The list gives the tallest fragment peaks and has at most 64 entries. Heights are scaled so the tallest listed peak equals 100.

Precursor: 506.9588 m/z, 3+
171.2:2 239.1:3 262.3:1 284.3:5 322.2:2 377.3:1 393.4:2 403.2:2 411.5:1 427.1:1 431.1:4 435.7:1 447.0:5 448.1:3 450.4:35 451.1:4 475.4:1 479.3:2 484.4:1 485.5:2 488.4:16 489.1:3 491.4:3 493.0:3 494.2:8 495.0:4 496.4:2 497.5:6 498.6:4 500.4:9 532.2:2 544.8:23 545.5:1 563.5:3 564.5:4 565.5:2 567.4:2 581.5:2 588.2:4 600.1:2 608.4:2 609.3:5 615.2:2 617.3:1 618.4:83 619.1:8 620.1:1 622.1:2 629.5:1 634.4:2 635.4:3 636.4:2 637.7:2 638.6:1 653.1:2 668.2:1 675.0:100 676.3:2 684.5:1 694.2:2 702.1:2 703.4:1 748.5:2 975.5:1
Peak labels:
m/z 618.4: y5
m/z 488.4: y8++
m/z 544.8: y9++
m/z 675.0: y11++
m/z 450.4: y11+++
m/z 171.2: b2
m/z 284.3: b3
Proposed peptides:
1. GIIFIDEIDKISR: 95%
Precursor error: +6.1 ppm; Explained intensity: 63%; Cleavages seen: 5 of 12; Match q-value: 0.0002; Neutral mass: 1517.855 Da

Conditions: Species listed for the study: Bathymodiolus thermophilus and Bathymodiolus azoricus. Conditions of this sample: material: gill tissue. Proteolytic enzyme: trypsin. Expect fragment mass errors of up to 0.5 m/z.